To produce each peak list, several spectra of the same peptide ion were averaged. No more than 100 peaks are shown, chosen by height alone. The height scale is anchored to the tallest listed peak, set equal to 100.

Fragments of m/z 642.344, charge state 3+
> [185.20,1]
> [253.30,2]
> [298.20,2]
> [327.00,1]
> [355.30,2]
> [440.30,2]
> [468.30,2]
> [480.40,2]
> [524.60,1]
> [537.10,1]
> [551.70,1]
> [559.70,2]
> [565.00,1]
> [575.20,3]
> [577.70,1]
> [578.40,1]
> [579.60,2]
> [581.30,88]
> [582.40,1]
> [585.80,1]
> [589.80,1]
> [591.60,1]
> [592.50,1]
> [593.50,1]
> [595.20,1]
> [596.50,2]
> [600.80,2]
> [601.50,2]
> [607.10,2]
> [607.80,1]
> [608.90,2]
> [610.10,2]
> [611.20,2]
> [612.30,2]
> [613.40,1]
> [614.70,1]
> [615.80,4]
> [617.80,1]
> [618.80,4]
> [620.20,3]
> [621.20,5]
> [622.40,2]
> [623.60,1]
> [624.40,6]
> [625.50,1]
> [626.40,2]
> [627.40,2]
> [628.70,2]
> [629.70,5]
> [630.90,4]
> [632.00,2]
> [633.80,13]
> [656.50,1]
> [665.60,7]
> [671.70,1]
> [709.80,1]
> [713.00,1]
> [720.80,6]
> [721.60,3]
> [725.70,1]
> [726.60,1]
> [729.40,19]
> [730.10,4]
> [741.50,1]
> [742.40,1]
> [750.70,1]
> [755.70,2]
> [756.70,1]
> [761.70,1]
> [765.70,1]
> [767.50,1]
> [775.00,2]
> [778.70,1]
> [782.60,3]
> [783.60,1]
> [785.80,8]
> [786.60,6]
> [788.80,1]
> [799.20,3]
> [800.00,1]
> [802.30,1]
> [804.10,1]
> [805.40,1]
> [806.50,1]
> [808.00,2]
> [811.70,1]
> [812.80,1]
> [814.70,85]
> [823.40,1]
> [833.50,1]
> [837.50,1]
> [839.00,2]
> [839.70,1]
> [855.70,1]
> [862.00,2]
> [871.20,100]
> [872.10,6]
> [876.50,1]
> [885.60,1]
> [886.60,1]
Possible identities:
* ALLGLQEQLSM[Oxidation]AQLEHK, probability 99%
Mods: oxidation on M11
Elemental formula: C83H141N23O27S
Theoretical neutral mass: 1924.0088 Da
Protein match: rRNA-processing protein efg1 (efg1, Q09867)
Position in protein: 39-55
Order not shown by the fragments: A1-L2, E7-L9, S10-K17
Fragment assignments: 480.40: y_8^2, 665.60: y_11^2, 729.40: y_12^2, 785.80: y_13^2, 814.70: y_14^2, 871.20: y_15^2, 581.30: y_15^3, 468.30: b_5, 627.40: b_12-H2O^2

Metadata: This one is from Schizosaccharomyces pombe. Fragmentation mode: CID. Low-resolution MS/MS; allow 0.5 m/z on fragment masses.